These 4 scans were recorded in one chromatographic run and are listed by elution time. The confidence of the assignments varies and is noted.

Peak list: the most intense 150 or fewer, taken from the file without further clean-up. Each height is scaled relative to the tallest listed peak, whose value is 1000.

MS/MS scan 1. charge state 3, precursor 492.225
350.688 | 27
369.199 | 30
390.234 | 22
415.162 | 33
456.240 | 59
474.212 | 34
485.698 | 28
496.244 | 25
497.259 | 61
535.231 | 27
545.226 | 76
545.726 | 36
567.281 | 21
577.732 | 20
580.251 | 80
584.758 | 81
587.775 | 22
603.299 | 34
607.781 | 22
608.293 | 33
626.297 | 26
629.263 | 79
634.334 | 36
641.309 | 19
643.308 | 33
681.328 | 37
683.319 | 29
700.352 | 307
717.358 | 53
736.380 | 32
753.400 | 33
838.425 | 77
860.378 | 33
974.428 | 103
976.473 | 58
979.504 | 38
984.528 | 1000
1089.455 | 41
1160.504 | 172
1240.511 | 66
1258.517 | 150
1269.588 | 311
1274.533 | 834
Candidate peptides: {"SINADNC[+57.0215]PFSH[+57.0215]R": 0.75}
Peaks accounted for: {"369.20": "y2", "603.30": "y4", "700.35": "y5", "860.38": "y6", "974.43": "y7", "1089.46": "y8", "545.23": "y8(2+)", "1160.50": "y9", "1274.53": "y10", "683.32": "y5-NH3", "629.26": "y10-NH3(2+)", "545.73": "y8(2+) M+1"}

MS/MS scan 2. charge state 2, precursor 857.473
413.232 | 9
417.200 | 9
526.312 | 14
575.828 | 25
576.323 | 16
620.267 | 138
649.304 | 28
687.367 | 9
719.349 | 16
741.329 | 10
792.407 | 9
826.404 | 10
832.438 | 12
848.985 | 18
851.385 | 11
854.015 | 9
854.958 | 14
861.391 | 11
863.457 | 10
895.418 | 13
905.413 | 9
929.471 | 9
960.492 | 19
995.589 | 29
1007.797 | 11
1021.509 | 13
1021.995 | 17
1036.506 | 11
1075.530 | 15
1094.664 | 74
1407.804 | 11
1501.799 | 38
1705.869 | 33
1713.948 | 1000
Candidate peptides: {"VLLGE[+14.0157]LDKLVPTDC[+57.0215]K": 0.35}
Peaks accounted for: {"620.27": "y5", "719.35": "y6", "832.44": "y7", "1075.53": "y9", "1501.80": "y13", "526.31": "b5", "1094.66": "b10", "1407.80": "b13", "1713.95": "p"}

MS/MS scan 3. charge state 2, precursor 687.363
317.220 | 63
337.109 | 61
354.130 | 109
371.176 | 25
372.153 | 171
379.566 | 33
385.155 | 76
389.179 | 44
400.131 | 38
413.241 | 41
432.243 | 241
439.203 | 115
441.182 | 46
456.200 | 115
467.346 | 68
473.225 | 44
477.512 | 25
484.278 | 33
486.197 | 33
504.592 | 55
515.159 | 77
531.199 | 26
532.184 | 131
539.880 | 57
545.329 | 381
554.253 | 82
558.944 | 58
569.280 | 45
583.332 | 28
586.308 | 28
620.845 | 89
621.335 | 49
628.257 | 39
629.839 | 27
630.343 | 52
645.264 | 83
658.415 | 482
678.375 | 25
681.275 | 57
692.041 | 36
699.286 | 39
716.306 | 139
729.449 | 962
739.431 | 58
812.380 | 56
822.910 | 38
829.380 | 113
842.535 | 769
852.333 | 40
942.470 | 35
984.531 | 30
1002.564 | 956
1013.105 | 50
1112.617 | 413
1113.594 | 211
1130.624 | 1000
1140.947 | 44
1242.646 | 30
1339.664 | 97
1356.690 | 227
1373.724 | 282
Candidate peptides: {"N[+0.9840]QQC[+57.0215]LALLDAVK": 0.90, "NQ[+0.9840]QC[+57.0215]LALLDAVK": 0.05}
The peaks do not settle the modification site.
Matched intensity: 73%; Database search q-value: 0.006
Peaks accounted for (best match): {"317.22": "y3", "432.24": "y4", "545.33": "y5", "658.42": "y6", "729.45": "y7", "842.54": "y8", "1002.56": "y9", "1130.62": "y10", "629.84": "y11(2+)", "372.15": "b3", "532.18": "b4", "645.26": "b5", "716.31": "b6", "829.38": "b7", "942.47": "b8", "1112.62": "y10-H2O", "1113.59": "y10-NH3", "620.85": "y11-H2O(2+)", "621.34": "y11-NH3(2+)", "515.16": "b4-NH3", "699.29": "b6-NH3", "413.24": "int ALLD"}

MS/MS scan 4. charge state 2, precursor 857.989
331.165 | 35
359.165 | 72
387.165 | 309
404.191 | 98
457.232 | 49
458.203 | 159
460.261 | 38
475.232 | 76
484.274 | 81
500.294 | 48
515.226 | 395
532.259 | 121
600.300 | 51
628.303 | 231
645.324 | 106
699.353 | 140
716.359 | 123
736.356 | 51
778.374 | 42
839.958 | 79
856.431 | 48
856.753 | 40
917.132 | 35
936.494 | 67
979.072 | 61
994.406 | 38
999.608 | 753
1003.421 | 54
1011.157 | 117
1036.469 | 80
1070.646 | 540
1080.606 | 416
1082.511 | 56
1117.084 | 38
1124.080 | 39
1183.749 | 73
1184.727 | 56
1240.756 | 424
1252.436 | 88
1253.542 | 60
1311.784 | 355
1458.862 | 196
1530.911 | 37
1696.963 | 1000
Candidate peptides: unidentified

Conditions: Source organism: Pythium sp. PV So7. Conditions of this sample: strain: Pi-S; material: cell-free culture filtrate; medium: Sabouraud dextrose broth; time: 7 days; treatment: 37 °C (body temperature). The protease here was trypsin. Acquisition was done on Bruker Daltonics micrOTOF series.